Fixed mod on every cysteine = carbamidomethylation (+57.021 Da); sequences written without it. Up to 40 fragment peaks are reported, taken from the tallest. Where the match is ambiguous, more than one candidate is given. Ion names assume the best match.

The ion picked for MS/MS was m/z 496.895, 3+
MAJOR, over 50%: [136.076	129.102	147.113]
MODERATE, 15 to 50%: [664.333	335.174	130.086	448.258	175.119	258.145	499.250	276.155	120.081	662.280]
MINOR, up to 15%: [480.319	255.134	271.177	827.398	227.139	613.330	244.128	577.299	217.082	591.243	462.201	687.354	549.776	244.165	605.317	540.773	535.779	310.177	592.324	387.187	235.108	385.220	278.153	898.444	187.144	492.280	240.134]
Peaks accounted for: 147.113 y1 +K, 278.153 y2 +M, 335.174 y3 +G, 448.258 y4 +I, 577.299 y5 +E, 664.333 y6 +S, 827.398 y7 +Y, 244.128 b2 +DK, 462.201 b4 +M[Oxidation]A, 591.243 b5 +E, 662.280 b6 +A, 129.102 y1-H2O, 130.086 y1-NH3, 217.082 int(SE), 235.108 int(AY), 387.187 int(SEIG), 136.076 immonium Y
Candidate: DKM[Oxidation]AEAYSEIGMK
Probability: 99%
Could also be: none close
Formula: C62H101N15O23S2 | Monoisotopic mass: 1487.6636 Da | Share of listed intensity explained: 64% | Bonds covered: 10 of 12 | Protein: T-cell surface glycoprotein CD3 zeta chain (CD247, P20963) | Residues: 117-129 | Species: Homo sapiens | Precursor neutral mass: 1487.663 Da

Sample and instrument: Sample organism: Homo sapiens. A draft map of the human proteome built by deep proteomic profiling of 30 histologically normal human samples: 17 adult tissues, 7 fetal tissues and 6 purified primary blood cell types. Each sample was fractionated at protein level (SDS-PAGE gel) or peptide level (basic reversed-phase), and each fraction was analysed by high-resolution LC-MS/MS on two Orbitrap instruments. Sample conditions: clinical group: histologically normal; time: adult; material: CD8+ T cells; extract: SDS-PAGE gel protein fractionation; method: gel fractionation, LTQ Orbitrap Elite; fraction: 22. Digested with trypsin. How were the ions fragmented? By HCD.